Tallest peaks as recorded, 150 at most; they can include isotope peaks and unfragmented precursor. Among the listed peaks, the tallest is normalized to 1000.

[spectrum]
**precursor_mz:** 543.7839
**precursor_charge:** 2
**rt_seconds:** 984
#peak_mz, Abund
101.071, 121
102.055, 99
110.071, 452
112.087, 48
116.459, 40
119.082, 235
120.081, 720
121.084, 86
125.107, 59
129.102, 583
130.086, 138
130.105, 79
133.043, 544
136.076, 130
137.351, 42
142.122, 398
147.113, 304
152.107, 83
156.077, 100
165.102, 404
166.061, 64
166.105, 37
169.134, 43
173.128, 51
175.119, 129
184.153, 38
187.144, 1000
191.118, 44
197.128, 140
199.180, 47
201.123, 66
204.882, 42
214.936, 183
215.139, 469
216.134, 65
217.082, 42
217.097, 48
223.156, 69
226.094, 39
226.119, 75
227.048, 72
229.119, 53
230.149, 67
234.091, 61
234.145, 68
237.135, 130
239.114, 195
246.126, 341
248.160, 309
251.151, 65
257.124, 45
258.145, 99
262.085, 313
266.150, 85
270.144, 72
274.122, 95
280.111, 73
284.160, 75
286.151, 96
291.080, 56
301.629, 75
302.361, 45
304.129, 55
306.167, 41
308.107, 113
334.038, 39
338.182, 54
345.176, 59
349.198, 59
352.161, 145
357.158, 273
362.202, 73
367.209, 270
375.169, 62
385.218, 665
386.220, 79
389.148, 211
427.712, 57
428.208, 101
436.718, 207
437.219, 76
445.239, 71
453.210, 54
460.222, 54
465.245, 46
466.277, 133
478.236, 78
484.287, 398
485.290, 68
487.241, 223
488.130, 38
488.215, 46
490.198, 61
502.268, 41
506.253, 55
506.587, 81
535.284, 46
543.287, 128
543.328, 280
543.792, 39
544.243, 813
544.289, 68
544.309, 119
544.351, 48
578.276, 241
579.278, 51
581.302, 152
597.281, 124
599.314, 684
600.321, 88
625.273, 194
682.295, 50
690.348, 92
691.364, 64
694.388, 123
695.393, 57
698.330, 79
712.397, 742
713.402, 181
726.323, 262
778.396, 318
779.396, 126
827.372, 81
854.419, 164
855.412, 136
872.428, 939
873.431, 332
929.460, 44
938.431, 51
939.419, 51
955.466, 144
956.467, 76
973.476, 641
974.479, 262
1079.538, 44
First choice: ITC(cam)IDVHTK (confidence 99%)
Chemical formula: C46H79N13O15S | Calculated mass: 1085.5539 Da | Mass error: -0.6 ppm | Bonds covered: 8 of 8 | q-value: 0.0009 | Source protein: Resistin-like beta (retn.1.S, A0A310UEM8) | Organism: Xenopus laevis | Residues whose order the peaks leave open: none
Fragment ions:
187.144  a2
872.428  y7
712.397  y6
599.314  y5
385.218  y3
973.476  y8
129.102  y1-18
133.043  immonium C(cam)
215.139  b2
110.071  immonium H
484.287  y4
246.126  int(C(cam)I-28)
873.431  y7+i
262.085  int(TC(cam))
248.160  y2
147.113  y1
357.158  b3-18
367.209  y3-18
974.479  y8+i
487.241  y8(2+)
389.148  int(C(cam)ID)
436.718  y7(2+)
239.114  int(HT)
713.402  y6+i
854.419  y7-18
581.302  y5-18
352.161  int(DVH)
955.466  y8-18
197.128  b2-18
130.086  y1-17
466.277  y4-18
237.135  int(VH)
694.388  y6-18
428.208  y7-17(2+)
274.122  int(C(cam)I)
600.321  y5+i
130.105  y1-18+i
386.220  y3+i
478.236  y8-18(2+)
437.219  y7(2+)+i
956.467  y8-18+i
485.290  y4+i
230.149  y2-18
201.123  int(ID-28)
375.169  b3
490.198  int(TC(cam)ID)
234.091  int(TC(cam)-28)
427.712  y7-18(2+)
695.393  y6-18+i
453.210  int(DVHT)
338.182  int(VHT)
229.119  int(ID)
488.215  int(C(cam)IDV)
465.245  int(IDVH)
Probably mixed in: FC(cam)SISEQSK, 2+, precursor 543.25. Ions: y2 234.145, b2 308.107, y3 362.202, y5 578.276, y6 691.364, y7 778.396

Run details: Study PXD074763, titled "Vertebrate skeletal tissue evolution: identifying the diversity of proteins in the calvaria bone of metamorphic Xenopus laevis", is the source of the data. The sample analysed here came from Xenopus laevis. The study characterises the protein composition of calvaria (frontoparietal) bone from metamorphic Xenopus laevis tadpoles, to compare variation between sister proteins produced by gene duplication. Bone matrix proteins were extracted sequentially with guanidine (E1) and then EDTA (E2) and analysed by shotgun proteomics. Sample details: material: calvaria bone (frontoparietal); time: stage NF60 (metamorphic tadpole). For digestion, trypsin was used. Instrument: Q Exactive HF-X; fragmentation: HCD.